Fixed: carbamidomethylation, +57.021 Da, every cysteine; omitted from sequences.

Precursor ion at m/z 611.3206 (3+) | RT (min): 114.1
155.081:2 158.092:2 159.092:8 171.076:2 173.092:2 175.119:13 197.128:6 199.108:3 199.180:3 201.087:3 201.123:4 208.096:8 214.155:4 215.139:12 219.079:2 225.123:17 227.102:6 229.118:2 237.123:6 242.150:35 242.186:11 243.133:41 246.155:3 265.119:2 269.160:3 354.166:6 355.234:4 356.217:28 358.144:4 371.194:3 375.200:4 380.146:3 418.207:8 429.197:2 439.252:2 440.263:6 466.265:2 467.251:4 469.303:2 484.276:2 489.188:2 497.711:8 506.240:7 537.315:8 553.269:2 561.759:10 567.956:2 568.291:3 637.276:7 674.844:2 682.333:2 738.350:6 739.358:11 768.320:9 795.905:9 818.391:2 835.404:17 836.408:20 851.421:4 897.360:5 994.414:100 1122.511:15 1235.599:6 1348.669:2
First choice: LQLELLKPEMMMAER
Confidence: high
Mods: none
Formula: C79H138N20O23S3
Precursor error: -0.3 ppm
Bonds covered: 12 of 14
Neutral mass: 1830.940 Da
Order taken from the database: L1-Q2, A13-E14
Ion assignments:
155.081 2 ?
158.092 2 y1-NH3+
159.092 8 ?
171.076 2 ?
173.092 2 int. AE-CO
175.119 13 y1+
197.128 6 ?
199.108 3 int. PE-CO
199.180 3 ?
201.087 3 int. AE
201.123 4 ?
208.096 8 ?
214.155 4 a2+
215.139 12 int. LE-CO
219.079 2 ?
225.123 17 b2-NH3+
227.102 6 int. PE
229.118 2 ?
237.123 6 ?
242.150 35 b2+
242.186 11 int. LK
243.133 41 int. LE
246.155 3 ?
265.119 2 ?
269.160 3 ?
354.166 6 ?
355.234 4 b3+
356.217 28 int. LEL
358.144 4 int. PEM
371.194 3 int. QLE
375.200 4 y3+
380.146 3 ?
418.207 8 ?
429.197 2 ?
439.252 2 ?
440.263 6 ?
466.265 2 b4-H2O+
467.251 4 b4-NH3+
469.303 2 int. LELL
484.276 2 b4+
489.188 2 ?
497.711 8 y8++
506.240 7 y4+
537.315 8 ?
553.269 2 ?
561.759 10 y9++
567.956 2 ?
568.291 3 ?
637.276 7 y5+
674.844 2 y11++
682.333 2 ?
738.350 6 ?
739.358 11 y12++
768.320 9 y6+
795.905 9 y13++
818.391 2 ?
835.404 17 ?
836.408 20 ?
851.421 4 y14-NH3++
897.360 5 y7+
994.414 100 y8+
1122.511 15 y9+
1235.599 6 y10+
1348.669 2 y11+

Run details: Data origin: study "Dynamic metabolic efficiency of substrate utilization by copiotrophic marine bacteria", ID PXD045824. The study's record names Alteromonas macleodii and Ruegeria pomeroyi DSS-3. Conditions of this sample: strain: DSS-3; material: cells; medium: acetate. Proteolysis: trypsin. Instrument: Orbitrap Fusion.